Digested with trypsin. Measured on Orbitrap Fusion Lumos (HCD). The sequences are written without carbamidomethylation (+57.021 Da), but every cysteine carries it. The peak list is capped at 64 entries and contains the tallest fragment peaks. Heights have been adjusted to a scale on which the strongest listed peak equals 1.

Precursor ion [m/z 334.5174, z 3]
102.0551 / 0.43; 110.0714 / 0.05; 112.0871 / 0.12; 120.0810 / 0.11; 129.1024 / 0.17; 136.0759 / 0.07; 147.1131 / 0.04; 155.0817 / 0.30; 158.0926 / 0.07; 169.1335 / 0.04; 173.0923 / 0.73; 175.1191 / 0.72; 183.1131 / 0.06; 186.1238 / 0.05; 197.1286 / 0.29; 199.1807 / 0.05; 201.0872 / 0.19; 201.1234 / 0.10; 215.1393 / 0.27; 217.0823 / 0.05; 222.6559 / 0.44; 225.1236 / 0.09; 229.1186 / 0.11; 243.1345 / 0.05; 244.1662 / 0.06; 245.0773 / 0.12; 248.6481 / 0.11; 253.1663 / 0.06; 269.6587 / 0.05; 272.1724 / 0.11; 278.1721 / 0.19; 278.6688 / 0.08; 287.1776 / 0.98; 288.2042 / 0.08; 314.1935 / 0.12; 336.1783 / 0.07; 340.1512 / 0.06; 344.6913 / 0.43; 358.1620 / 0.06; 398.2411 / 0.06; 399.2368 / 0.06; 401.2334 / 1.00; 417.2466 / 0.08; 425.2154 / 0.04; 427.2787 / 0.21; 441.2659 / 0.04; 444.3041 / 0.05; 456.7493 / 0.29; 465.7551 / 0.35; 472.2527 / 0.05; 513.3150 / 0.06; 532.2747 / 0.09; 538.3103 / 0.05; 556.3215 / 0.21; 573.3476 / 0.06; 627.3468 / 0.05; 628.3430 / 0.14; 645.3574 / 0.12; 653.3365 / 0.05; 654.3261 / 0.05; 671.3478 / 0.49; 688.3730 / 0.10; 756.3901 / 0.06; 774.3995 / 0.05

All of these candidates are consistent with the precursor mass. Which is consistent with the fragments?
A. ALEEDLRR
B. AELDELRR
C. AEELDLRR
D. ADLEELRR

(B)
Matching the b and y ions to the spectrum gives 6 for A, 10 for B, 6 for C and 6 for D.

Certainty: firm, 99%
Fragment annotation: y6++ = 401.23, y4++ = 287.18, a2 = 173.09, y1 = 175.12, y5-NH3 = 671.35, y3++ = 222.66, imm(E) = 102.06, y5++ = 344.69, y7++ = 465.76, y7-H2O++ = 456.75, int. EL-CO = 215.14, y4-NH3 = 556.32, y3-NH3 = 427.28, b2 = 201.09, y4-H2O++ = 278.17, int. DE = 245.08, y2-NH3 = 314.19, imm(R-NH3) = 112.09, int. LD = 229.12, int. LD-CO = 201.12, y5 = 688.37, int. EL-H2O = 225.12, y1-NH3 = 158.09, y5-NH3++ = 336.18, int. ELD-H2O = 340.15, int. ELR = 399.24, y4 = 573.35, int. ELD = 358.16, y3 = 444.30, int. DE-CO = 217.08, int. EL = 243.13